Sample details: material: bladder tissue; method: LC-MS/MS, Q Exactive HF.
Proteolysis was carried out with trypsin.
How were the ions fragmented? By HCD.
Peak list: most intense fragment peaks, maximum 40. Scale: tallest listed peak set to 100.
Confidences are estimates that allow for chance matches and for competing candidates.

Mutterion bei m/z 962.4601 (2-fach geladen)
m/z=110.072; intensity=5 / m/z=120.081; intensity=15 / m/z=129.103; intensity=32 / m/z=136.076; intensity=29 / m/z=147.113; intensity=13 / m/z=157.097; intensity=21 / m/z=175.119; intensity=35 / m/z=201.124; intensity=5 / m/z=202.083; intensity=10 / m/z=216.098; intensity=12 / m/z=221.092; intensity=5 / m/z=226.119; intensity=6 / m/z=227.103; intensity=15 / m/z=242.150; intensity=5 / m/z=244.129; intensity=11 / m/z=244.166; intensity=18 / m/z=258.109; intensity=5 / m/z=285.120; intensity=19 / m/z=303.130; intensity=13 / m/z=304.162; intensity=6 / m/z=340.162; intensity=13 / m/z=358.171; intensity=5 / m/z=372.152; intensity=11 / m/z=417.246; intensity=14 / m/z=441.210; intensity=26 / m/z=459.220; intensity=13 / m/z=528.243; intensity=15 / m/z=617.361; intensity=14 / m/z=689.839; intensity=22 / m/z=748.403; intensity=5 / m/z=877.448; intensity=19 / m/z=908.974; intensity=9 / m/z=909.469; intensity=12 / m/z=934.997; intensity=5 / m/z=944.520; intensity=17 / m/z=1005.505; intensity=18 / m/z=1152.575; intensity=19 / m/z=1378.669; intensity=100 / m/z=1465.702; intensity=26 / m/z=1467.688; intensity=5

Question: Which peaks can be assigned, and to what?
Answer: y1 175.119, y2 304.162, y3 417.246, y5 617.361, y6 748.403, y7 877.448, y8 1005.505, y9 1152.575, y11 1378.669, y11^2+ 689.839, y12 1465.702, b1 157.097, b2 244.129, b3 358.171, b4 459.220, b2-H2O 226.119, b3-H2O 340.162, b4-H2O 441.210, b5-H2O 528.243, a1 129.103, internal SL 201.124, internal SN 202.083, internal NT 216.098, internal PE 227.103, internal QE 258.109, internal SNT-H2O 285.120, internal SNT 303.130, imm F 120.081

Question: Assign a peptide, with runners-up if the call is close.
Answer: (carb)-LSNTSPEFQEMSLLER (0.99)

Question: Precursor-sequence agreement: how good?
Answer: +0.7 ppm, based on a calculated m/z of 962.4595.

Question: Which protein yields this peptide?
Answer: Phosphatidylinositol-3-phosphatase SAC1 (SACM1L, Q9NTJ5), residues 146 to 161.

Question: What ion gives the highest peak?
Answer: mz=1378.669; ion=y11; description=the last 11 residues (PEFQEMSLLER), charge 1+